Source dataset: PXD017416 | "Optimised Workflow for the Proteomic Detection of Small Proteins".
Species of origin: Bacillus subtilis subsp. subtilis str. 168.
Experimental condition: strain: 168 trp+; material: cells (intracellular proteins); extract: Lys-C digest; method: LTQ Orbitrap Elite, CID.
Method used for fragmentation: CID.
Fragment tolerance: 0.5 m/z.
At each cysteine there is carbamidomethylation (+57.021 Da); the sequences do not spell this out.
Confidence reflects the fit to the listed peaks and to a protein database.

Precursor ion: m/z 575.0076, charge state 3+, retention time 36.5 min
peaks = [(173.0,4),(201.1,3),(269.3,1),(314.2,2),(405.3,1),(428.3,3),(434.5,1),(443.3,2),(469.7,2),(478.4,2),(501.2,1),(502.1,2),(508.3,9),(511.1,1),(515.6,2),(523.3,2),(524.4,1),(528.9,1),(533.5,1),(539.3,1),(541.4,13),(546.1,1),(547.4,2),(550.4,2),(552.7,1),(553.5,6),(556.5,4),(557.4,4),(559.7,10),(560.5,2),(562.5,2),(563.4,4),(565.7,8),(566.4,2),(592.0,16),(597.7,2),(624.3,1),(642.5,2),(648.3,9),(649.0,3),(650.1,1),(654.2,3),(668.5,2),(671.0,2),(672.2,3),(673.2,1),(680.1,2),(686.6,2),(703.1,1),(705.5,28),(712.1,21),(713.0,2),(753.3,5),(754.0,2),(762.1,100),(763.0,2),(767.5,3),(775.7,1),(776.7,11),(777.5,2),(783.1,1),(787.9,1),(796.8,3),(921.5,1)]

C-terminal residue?
The residue is lysine (K).

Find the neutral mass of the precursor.
First m/z − 1.00728, then × 3: 1722.001 Da.

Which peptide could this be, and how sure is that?
SILNLTPRAASPIIEK (firm, 99%)

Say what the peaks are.
762.1: y14++, 705.5: y13++, 592.0: y11++, 541.4: b5 or y10++, 648.3: y12++, 508.3: y14+++, 173.0: a2, 201.1: b2, 428.3: b4

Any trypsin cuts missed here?
1 missed, following R8.

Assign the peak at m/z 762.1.
Peak m/z 762.1 -> y14++: the last 14 residues (LNLTPRAASPIIEK), charge 2+.

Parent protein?
Large ribosomal subunit protein uL22 (rplV, P42060), residues 34 to 49.

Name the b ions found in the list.
b2 and b4.